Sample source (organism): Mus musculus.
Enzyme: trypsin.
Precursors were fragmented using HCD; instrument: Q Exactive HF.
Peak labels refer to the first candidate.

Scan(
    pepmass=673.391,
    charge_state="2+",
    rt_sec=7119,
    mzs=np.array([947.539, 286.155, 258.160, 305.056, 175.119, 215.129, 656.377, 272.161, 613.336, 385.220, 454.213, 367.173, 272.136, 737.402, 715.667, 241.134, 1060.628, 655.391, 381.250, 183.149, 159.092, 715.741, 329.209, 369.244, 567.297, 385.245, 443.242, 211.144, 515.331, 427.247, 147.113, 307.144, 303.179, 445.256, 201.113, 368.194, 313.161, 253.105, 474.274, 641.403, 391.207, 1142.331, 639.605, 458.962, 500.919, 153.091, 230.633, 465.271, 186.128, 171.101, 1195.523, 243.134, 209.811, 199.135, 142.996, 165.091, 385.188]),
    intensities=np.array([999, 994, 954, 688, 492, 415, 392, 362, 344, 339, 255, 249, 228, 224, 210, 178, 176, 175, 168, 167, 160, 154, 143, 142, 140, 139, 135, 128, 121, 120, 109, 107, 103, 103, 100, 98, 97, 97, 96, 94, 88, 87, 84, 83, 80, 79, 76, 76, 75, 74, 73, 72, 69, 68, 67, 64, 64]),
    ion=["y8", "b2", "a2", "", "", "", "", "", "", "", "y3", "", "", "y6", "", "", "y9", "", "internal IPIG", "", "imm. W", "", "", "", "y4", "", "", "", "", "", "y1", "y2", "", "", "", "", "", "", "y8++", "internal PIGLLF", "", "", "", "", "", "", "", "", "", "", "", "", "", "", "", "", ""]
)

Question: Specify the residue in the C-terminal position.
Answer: Lysine, symbol K.

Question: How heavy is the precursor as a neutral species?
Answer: Multiplying (m/z − 1.00728) by 2 gives a neutral mass of 1344.767 Da.

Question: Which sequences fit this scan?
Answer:
* WVIPIGLLFC[+57.0215]K (99%)

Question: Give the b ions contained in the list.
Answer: b2.